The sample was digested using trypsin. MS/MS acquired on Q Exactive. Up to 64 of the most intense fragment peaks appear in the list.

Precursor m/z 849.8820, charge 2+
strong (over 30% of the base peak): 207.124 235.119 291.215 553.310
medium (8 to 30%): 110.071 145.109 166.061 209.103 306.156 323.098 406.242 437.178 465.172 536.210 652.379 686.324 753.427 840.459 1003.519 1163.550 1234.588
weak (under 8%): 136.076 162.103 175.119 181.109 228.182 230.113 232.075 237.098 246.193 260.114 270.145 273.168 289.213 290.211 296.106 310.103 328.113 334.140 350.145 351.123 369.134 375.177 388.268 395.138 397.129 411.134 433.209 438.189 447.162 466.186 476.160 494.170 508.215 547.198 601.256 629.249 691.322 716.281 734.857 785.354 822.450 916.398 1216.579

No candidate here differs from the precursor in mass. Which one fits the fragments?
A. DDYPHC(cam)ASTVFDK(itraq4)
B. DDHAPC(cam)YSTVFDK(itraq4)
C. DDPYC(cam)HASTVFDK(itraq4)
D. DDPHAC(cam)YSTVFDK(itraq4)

Option: D; peptide: DDPHAC(cam)YSTVFDK(itraq4).

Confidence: 0.99
Labelled peaks: 235.119 [internal-PH], 291.215 [y1], 553.310 [y3], 207.124 [internal-PH-CO], 110.071 [Imm-H], 406.242 [y2], 465.172 [b4], 840.459 [y6], 1234.588 [y9], 1163.550 [y8], 209.103 [internal-HA], 437.178 [a4], 306.156 [internal-PHA], 652.379 [y4], 753.427 [y5], 1003.519 [y7], 145.109 [whole tag], 536.210 [b5], 686.324 [y10²⁺], 466.186 [internal-PHAC(cam)], 232.075 [internal-AC(cam)], 181.109 [internal-HA-CO], 734.857 [y11²⁺], 369.134 [internal-HAC(cam)], 629.249 [internal-PHAC(cam)Y], 508.215 [a5], 136.076 [Imm-Y], 328.113 [b3], 447.162 [b4-H2O], 350.145 [internal-DPH], 395.138 [internal-AC(cam)Y], 310.103 [b3-H2O], 716.281 [internal-PHAC(cam)YS], 1216.579 [y9-H2O], 822.450 [y6-H2O], 411.134 [internal-C(cam)YS]